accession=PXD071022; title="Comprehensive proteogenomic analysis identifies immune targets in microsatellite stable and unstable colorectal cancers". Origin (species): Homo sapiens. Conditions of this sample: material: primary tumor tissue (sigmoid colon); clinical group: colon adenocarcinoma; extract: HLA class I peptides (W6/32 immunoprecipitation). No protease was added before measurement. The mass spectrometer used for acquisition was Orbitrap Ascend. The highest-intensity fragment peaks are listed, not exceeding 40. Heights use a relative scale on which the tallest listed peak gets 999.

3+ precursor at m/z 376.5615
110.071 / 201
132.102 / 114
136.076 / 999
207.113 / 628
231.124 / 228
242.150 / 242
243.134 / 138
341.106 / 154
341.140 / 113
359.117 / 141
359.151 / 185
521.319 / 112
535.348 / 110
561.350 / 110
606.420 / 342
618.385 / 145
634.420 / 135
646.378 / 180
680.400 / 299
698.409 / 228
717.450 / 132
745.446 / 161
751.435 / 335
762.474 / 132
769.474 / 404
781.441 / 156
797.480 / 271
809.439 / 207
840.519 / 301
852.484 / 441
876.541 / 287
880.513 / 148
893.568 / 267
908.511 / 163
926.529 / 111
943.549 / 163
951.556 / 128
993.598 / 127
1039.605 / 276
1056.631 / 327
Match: AYIRKHVQL, probability 90%
Elemental formula: C52H86N16O12
Share of listed intensity explained: 43%
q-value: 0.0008
Protein: Aromatic-L-amino-acid decarboxylase (DDC, P20711)
Measured neutral mass: 1126.663 Da
Order not fixed by the main ion series: I3-Q8
Annotated peaks:
* 110.07 = imm H
* 132.10 = y_1
* 136.08 = imm Y
* 207.11 = a_2
* 242.15 = y_2-H2O
* 243.13 = y_2-NH3
* 535.35 = internal IRKH
* 561.35 = internal YIRK
* 751.44 = b_6-H2O
* 876.54 = y_7-NH3
* 893.57 = y_7
* 1039.61 = y_8-NH3
* 1056.63 = y_8